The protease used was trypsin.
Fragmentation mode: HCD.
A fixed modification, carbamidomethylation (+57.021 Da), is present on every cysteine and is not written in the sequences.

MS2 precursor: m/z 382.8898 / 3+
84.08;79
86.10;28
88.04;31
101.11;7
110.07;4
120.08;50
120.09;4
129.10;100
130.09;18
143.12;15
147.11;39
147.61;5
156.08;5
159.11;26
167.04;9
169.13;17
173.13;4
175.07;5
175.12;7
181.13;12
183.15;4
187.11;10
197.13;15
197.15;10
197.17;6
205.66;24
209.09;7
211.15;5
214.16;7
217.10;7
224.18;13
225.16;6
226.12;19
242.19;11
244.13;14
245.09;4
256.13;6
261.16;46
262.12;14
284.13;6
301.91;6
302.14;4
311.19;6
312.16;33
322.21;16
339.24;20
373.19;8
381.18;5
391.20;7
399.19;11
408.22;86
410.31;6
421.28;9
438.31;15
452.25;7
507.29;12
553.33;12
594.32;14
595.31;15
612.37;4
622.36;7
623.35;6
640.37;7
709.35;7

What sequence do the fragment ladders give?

The precursor ion (m/z 382.8898, charge 3+) has a neutral mass of 1145.648 Da.

Reading from the C-terminal end, the y series starts at water plus a proton (19.018):
y1 147.11: +128.09 = K
y2 261.16: +114.05 = N
y3 408.22: +147.06 = F
y4 507.29: +99.07 = V
y5 594.32: +87.03 = S
y6 709.35: +115.03 = D
Spacing between the final y ion and MH+: 437.30 = an unread stretch

b series | from N-terminus | start H+ (1.007):
b2 242.19: +241.18 = possibly K + L/I
b3 339.24: +97.05 = P
b4 438.31: +99.07 = V
b5 553.33: +115.02 = D
b6 640.37: +87.04 = S

Result: (241.18 Da)PVDSVFNK, incomplete where a mass is shown.

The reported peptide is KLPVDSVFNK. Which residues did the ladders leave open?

KL accounts for the 241.18 gap (calc. 241.179).
Its calculated mass is 1145.644 Da, and the precursor gives 1145.648.

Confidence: 99%
Identified fragments: 84.08 immonium K-NH3; 86.10 immonium L/I; 88.04 immonium D; 101.11 a1; 120.08 immonium F; 129.10 y1-H2O; 130.09 y1-NH3; 147.11 y1; 159.11 int SV-CO; 169.13 int PV-CO; 187.11 int SV; 197.13 int PV; 211.15 b4-NH3 2+; 224.18 b2-H2O; 225.16 b2-NH3; 242.19 b2; 244.13 y2-NH3; 261.16 y2; 262.12 int FN; 284.13 int VDS-H2O; 302.14 int VDS; 312.16 int PVD; 322.21 b3-NH3; 339.24 b3; 391.20 y3-NH3; 399.19 int PVDS; 408.22 y3; 410.31 a4; 421.28 b4-NH3; 438.31 b4; 507.29 y4; 553.33 b5; 594.32 y5; 612.37 a6; 622.36 b6-H2O; 623.35 b6-NH3; 640.37 b6; 709.35 y6